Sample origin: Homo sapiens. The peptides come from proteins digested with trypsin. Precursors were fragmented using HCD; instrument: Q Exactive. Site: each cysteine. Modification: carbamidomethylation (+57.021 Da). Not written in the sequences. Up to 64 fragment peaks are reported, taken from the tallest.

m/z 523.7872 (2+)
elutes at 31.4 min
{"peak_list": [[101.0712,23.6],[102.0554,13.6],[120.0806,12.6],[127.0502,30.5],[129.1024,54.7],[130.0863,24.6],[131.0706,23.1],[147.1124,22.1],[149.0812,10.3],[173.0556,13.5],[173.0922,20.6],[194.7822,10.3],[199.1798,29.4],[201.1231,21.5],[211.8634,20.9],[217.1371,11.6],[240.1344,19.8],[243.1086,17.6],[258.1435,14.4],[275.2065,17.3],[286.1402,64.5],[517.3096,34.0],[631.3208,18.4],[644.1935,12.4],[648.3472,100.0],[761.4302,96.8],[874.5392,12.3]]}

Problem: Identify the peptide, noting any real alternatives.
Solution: GDILMNQKK
Certainty: secure

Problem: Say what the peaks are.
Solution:
  101.0712 immonium Q
  129.1024 y1-H2O
  130.0863 y1-NH3
  147.1124 y1
  173.0556 b2
  243.1086 internal NQ
  258.1435 a3
  275.2065 y2
  286.1402 b3
  517.3096 y4
  631.3208 y5-NH3
  648.3472 y5
  761.4302 y6

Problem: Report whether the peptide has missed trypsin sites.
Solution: The number of missed sites is 1: after K8.

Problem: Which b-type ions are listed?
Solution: b2 and b3.